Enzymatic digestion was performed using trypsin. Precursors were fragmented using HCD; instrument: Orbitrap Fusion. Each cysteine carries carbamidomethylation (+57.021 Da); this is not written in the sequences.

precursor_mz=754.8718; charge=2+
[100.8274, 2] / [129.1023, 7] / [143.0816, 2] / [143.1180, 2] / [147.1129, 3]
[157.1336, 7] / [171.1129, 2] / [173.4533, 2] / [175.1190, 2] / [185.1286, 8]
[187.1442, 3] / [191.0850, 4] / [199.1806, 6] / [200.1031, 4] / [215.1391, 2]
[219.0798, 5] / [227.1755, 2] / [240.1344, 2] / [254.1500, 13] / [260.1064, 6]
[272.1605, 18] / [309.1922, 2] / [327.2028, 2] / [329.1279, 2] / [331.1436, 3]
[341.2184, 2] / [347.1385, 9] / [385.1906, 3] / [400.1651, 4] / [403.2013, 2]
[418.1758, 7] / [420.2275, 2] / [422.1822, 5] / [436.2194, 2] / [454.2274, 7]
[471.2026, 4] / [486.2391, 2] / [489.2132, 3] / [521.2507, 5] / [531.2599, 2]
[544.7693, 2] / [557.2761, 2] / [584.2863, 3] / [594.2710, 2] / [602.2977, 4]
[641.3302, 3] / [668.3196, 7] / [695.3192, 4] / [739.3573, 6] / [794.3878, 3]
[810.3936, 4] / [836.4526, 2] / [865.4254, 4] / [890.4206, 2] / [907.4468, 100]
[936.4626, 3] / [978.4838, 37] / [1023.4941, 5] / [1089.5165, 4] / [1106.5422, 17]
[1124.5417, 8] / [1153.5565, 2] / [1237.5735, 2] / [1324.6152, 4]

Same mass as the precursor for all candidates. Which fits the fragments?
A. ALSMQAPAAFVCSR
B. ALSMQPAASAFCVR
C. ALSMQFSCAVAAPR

A; ALSMQAPAAFVCSR.

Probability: 99%
Fragment assignments:
143.0816 internal AA
157.1336 a2
175.1190 y1
185.1286 b2
191.0850 internal SM-CO
200.1031 internal QA
219.0798 internal SM
240.1344 internal APA
254.1500 b3-H2O
260.1064 internal MQ
272.1605 b3
329.1279 internal SMQ-H2O
331.1436 internal MQA
347.1385 internal SMQ
385.1906 b4-H2O
403.2013 b4
418.1758 internal SMQA
422.1822 y3
454.2274 y8^2
521.2507 y4
531.2599 b5
544.7693 y10-H2O^2
584.2863 b6-H2O
602.2977 b6
668.3196 y5
739.3573 y6
810.3936 y7
890.4206 y8-NH3
907.4468 y8
978.4838 y9
1089.5165 y10-NH3
1106.5422 y10
1237.5735 y11
1324.6152 y12
Probable second peptide in the scan: GITITSAAVTCTWK/2 at m/z 754.89, with y1 147.1129, b2 171.1129, y4 594.2710, y5 695.3192, y6 794.3878, y7 865.4254, y8 936.4626, y9 1023.4941, y10 1124.5417